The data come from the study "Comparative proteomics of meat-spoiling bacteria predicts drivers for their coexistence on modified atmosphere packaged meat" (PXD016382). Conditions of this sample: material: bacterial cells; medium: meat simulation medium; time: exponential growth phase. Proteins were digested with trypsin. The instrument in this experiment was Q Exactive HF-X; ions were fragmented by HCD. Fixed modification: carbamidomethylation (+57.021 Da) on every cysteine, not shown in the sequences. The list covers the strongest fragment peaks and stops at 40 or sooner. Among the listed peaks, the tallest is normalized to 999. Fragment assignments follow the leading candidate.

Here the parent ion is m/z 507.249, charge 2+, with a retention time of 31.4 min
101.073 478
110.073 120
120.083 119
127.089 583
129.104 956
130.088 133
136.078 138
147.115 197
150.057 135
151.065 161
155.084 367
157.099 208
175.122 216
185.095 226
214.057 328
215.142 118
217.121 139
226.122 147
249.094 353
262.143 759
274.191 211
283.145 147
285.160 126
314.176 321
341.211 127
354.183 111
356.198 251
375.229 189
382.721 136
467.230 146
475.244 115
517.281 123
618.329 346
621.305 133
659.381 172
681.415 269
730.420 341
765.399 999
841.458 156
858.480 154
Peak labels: 175.122 [y1 +R], 274.191 [y2 +V], 517.281 [y4 +NE], 618.329 [y5 +T], 765.399 [y6 +F], 249.094 [b2 +TM[+15.9949]], 185.095 [b2-64], 475.244 [prec-64(2+)], 120.083 [imm(F)]
Potential peptides: {"TM[+15.9949]FTNEVR": "99%"}
Modified residues: oxidation on M2 | Chemical formula: C42H68N12O15S | Share of listed intensity explained: 26% | Cleavages seen: 5 of 7 | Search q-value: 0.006 | Protein match: Putative competence-damage inducible protein (cinA, A0A1D2L7N7) | Measured neutral mass: 1012.483 Da | Residues the ladder does not order: T1-M2, N5-E6